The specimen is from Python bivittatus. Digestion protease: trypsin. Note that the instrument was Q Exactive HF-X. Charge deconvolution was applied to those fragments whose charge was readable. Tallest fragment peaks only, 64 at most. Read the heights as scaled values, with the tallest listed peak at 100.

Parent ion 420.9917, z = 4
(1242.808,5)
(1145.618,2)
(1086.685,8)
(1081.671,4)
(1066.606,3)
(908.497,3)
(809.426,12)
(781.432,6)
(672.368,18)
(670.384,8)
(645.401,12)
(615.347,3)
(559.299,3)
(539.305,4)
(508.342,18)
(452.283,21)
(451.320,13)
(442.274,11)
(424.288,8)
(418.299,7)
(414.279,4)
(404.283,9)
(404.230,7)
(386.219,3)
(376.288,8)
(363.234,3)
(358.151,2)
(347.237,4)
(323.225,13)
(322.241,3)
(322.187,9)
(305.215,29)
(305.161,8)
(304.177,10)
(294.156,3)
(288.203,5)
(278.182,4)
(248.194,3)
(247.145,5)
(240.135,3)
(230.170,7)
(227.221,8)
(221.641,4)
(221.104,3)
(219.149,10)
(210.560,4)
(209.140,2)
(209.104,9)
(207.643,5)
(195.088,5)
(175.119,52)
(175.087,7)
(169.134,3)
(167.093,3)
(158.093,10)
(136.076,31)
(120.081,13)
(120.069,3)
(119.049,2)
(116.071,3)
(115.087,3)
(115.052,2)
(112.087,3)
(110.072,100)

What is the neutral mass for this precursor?
From (m/z − 1.00728) × 4 we get 1679.938 Da.

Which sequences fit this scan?
[+304.2071]-FYGHVQHGK[+304.2071], 0.99

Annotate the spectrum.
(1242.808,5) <unknown>
(1145.618,2) <unknown>
(1086.685,8) <unknown>
(1081.671,4) <unknown>
(1066.606,3) <y7>
(908.497,3) <b5>
(809.426,12) <b4>
(781.432,6) <a4>
(672.368,18) <b3>
(670.384,8) <unknown>
(645.401,12) <y3>
(615.347,3) <b2>
(559.299,3) <unknown>
(539.305,4) <unknown>
(508.342,18) <y2>
(452.283,21) <b1>
(451.320,13) <y1>
(442.274,11) <unknown>
(424.288,8) <a1>
(418.299,7) <unknown>
(414.279,4) <unknown>
(404.283,9) <unknown>
(404.230,7) <unknown>
(386.219,3) <unknown>
(376.288,8) <unknown>
(363.234,3) <unknown>
(358.151,2) <int(YGH)>
(347.237,4) <unknown>
(323.225,13) <unknown>
(322.241,3) <unknown>
(322.187,9) <unknown>
(305.215,29) <tag ion>
(305.161,8) <unknown>
(304.177,10) <unknown>
(294.156,3) <int(GHV)>
(288.203,5) <unknown>
(278.182,4) <unknown>
(248.194,3) <unknown>
(247.145,5) <unknown>
(240.135,3) <unknown>
(230.170,7) <unknown>
(227.221,8) <unknown>
(221.641,4) <unknown>
(221.104,3) <unknown>
(219.149,10) <unknown>
(210.560,4) <unknown>
(209.140,2) <unknown>
(209.104,9) <unknown>
(207.643,5) <unknown>
(195.088,5) <int(GH)>
(175.119,52) <unknown>
(175.087,7) <unknown>
(169.134,3) <unknown>
(167.093,3) <int(GH-CO)>
(158.093,10) <unknown>
(136.076,31) <Imm-Y>
(120.081,13) <Imm-F>
(120.069,3) <unknown>
(119.049,2) <unknown>
(116.071,3) <unknown>
(115.087,3) <unknown>
(115.052,2) <unknown>
(112.087,3) <unknown>
(110.072,100) <Imm-H>

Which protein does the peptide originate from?
Alpha-1,4 glucan phosphorylase (PYGM, A0A9F5J0H7), residues 128 to 136.

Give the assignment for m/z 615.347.
The m/z 615.347 peak is b2, meaning the first 2 residues (FY), charge 1+.

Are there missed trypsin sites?
It has none.

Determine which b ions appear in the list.
b1, b2, b3, b4 and b5.